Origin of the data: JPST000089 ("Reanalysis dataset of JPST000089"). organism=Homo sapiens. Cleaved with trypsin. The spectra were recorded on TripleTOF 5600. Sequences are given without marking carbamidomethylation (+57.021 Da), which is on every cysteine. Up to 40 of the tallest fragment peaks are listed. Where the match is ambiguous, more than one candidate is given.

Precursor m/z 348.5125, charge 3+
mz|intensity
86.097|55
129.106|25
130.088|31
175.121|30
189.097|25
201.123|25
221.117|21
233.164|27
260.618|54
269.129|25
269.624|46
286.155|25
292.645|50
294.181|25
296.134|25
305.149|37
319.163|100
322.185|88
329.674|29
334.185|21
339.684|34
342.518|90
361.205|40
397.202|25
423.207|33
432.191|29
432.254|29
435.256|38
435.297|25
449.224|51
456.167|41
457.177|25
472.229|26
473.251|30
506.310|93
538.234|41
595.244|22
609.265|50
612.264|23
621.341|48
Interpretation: ERHDAIFR
Assignment confidence: 0.90
Close rivals: n/a
Elemental formula: C45H70N16O13 | Monoisotopic mass: 1042.5308 Da | Precursor error: -14.5 ppm | Intensity explained: 45% | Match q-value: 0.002 | Protein: Eukaryotic translation initiation factor 4 gamma 2 (EIF4G2, P78344) | Organism: Homo sapiens | Observed mass: 1042.516 Da | Order not fixed by the main ion series: E1-R2
Assigned peaks: immonium L/I 86.097 | y1+ 175.121 | b4-H2O++ 260.618 | b2-NH3+ 269.129 | b4++ 269.624 | b2+ 286.155 | b5-H2O++ 296.134 | y2+ 322.185 | p-H2O+++ 342.518 | b3+ 423.207 | y4+ 506.310 | b4+ 538.234 | b5+ 609.265 | y5+ 621.341